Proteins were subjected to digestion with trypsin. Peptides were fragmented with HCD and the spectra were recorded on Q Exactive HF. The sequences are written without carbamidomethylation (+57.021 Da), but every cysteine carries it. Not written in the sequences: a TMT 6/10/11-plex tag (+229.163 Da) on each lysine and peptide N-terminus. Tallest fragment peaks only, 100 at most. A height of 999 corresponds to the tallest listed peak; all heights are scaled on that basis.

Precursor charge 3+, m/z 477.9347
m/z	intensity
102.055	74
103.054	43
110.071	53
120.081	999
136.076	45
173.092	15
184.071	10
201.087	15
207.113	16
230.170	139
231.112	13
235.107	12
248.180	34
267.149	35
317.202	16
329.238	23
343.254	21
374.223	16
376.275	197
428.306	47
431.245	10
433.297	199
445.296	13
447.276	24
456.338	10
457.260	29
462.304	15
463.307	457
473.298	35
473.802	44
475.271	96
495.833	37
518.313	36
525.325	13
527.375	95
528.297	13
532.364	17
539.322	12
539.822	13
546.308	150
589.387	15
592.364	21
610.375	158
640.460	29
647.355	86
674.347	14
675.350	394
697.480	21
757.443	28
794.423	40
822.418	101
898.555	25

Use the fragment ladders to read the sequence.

The precursor at m/z 477.9347, charge 3+, has a neutral mass of 1430.782 Da.

y ladder from the C-terminus, baseline water + proton = 19.018:
y1 376.275: +357.257 = K(+229.16)
y2 463.307: +87.032 = S
y3 610.375: +147.068 = F
y4 757.443: +147.068 = F
From the last y ion to the intact peptide (MH+): 674.35 = an unread stretch

b ladder (N-terminus first), start = proton (1.007):
b1 317.202: +316.195 = S with the terminal +229.16
b2 374.223: +57.021 = G
b3 475.271: +101.048 = T
b4 546.308: +71.037 = A
b5 675.350: +129.042 = E
b6 822.418: +147.068 = F
Whole peptide (MH+, less water) minus the last b ion: 591.36 = an unread stretch

Sequence matched: SGTAEFFSK (theoretical mass 1430.781 Da).

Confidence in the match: 0.99
Fragment assignments: 102.055 is E immonium; 120.081 is F immonium; 173.092 is internal-TA; 201.087 is internal-AE; 207.113 is internal-FS-CO; 230.170 is tag ion; 235.107 is internal-FS; 317.202 is b1; 374.223 is b2; 376.275 is y1; 445.296 is y2-H2O; 447.276 is a3; 457.260 is b3-H2O; 463.307 is y2; 475.271 is b3; 518.313 is a4; 528.297 is b4-H2O; 546.308 is b4; 592.364 is y3-H2O; 610.375 is y3; 647.355 is a5; 675.350 is b5; 757.443 is y4; 794.423 is a6; 822.418 is b6